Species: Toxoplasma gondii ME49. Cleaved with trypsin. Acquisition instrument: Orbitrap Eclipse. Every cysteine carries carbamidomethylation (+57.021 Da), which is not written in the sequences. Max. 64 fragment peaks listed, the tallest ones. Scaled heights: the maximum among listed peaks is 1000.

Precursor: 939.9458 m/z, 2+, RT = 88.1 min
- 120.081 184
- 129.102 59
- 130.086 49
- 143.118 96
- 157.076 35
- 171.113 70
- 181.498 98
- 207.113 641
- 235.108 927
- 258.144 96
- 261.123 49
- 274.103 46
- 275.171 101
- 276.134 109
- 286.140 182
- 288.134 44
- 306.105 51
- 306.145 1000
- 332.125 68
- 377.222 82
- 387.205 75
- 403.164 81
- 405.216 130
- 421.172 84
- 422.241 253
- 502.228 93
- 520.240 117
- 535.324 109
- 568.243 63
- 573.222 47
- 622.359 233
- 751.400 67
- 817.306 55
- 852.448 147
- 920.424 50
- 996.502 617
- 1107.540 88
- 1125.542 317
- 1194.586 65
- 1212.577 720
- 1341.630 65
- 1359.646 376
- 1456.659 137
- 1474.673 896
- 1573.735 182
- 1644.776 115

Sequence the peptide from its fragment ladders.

The neutral mass calculated from the precursor m/z 939.9458 and charge 2+ is 1877.877 Da.

y ladder as read from the C-terminus, with water plus a proton (19.018) as the base:
y2 275.171: +256.153 = a gap that could be K + Q
y3 422.241: +147.070 = F
y4 535.324: +113.083 = L/I
y5 622.359: +87.035 = S
y6 751.400: +129.041 = E
y7 852.448: +101.048 = T
y9 996.502: +144.054 = a gap that could be G + S
y10 1125.542: +129.040 = E
y11 1212.577: +87.035 = S
y12 1359.646: +147.069 = F
y13 1474.673: +115.027 = D
y14 1573.735: +99.062 = V
y15 1644.776: +71.041 = A
From the final y ion to the full peptide (MH+): 234.11 = a gap that could be A + Y, or F + S, or H + P

b series read N-terminus first; origin at a proton (1.007):
b2 235.108: +234.101 = a gap that could be A + Y, or F + S, or H + P
b3 306.145: +71.037 = A
b4 405.216: +99.071 = V
b5 520.240: +115.024 = D

From these steps alone: {234.101}AVDFSE{144.054}TESLF{256.153}. Each L may be isoleucine.

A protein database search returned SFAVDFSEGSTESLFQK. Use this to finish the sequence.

The gap of 234.101 is SF, calculated 234.100.
The gap of 144.054 is GS, calculated 144.053.
The gap of 256.153 is QK, calculated 256.154.
Whole peptide: calculated 1877.868 Da, measured 1877.877.

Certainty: 0.99
Peak annotations: 120.081 (immonium F); 129.102 (y1-H2O); 130.086 (y1-NH3); 143.118 (int. AV-CO); 171.113 (int. AV); 207.113 (a2); 235.108 (b2); 258.144 (y2-NH3); 274.103 (int. SEG); 275.171 (y2); 276.134 (int. FQ); 286.140 (int. AVD); 288.134 (b3-H2O); 306.145 (b3); 377.222 (a4); 387.205 (b4-H2O); 405.216 (b4); 421.172 (int. FSEG); 422.241 (y3); 502.228 (b5-H2O); 520.240 (b5); 535.324 (y4); 622.359 (y5); 751.400 (y6); 852.448 (y7); 996.502 (y9); 1107.540 (y10-H2O); 1125.542 (y10); 1212.577 (y11); 1341.630 (y12-H2O); 1359.646 (y12); 1456.659 (y13-H2O); 1474.673 (y13); 1573.735 (y14); 1644.776 (y15)